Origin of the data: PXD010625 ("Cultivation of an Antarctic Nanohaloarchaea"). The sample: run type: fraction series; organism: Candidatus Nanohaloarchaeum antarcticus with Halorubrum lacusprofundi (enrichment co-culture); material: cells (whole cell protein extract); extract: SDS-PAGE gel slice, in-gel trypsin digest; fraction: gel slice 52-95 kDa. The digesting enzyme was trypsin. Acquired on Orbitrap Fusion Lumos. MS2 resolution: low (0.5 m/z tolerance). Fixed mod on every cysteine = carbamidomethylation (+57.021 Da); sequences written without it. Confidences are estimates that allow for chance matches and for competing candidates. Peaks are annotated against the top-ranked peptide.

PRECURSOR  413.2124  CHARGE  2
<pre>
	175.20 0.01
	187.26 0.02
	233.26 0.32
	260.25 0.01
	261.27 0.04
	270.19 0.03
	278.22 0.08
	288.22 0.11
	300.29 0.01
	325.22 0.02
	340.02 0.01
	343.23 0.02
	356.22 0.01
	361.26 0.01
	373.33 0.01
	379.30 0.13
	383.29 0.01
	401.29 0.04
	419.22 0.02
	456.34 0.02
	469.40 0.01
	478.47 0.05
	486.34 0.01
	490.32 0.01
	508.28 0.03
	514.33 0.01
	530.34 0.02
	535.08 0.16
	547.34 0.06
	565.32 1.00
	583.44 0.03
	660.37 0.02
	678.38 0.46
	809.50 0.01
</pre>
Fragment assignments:
- 278.22: y2 +MK
- 379.30: y3 +T
- 508.28: y4 +E
- 565.32: y5 +G
- 678.38: y6 +L
- 547.34: y5-H2O
- 660.37: y6-H2O
- 233.26: a2
Interpretation: FLGETMK, 0.99
Molecular formula: C37H60N8O11S
Calculated mass: 824.4102 Da
Precursor error: +0.0 ppm
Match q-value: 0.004
Observed mass: 824.410 Da
Order not shown by the fragments: M6-K7